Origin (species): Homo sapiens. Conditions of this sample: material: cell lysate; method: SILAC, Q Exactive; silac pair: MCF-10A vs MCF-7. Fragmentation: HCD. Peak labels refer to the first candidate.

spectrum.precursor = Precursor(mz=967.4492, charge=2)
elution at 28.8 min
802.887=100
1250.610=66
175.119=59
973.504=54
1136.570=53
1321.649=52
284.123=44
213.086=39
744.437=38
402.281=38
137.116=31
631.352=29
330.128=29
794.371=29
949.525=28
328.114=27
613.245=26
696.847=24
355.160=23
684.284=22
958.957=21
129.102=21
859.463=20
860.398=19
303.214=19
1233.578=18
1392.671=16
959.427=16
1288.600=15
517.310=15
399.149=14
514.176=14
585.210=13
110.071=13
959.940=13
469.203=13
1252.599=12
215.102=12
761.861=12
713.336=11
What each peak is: 175.119 = y1, 303.214 = y2, 402.281 = y3, 517.310 = y4, 631.352 = y5, 744.437 = y6, 859.463 = y7, 973.504 = y8, 1136.570 = y9, 1250.610 = y10, 1321.649 = y11, 696.847 = y12 2+, 802.887 = y14 2+, 860.398 = y15 2+, 215.102 = b2, 330.128 = b3, 613.245 = b6, 684.284 = b7, 1233.578 = y10-NH3, 794.371 = y14-NH3 2+, 213.086 = internal DP, 284.123 = internal PDA, 328.114 = internal DDP, 355.160 = internal PDAA, 399.149 = internal DPDA, 469.203 = internal PDAAN
ID: VDDPDAANYNDINDVKR
Confidence: very high
Runners-up: none in contention
Mods: none | Theoretical neutral mass: 1932.8813 Da | Precursor error: +1.3 ppm | Cleavages seen: 14 of 16 | Protein match: Inorganic pyrophosphatase (PPA1, Q15181) | Residues: 161-177 | Neutral mass: 1932.884 Da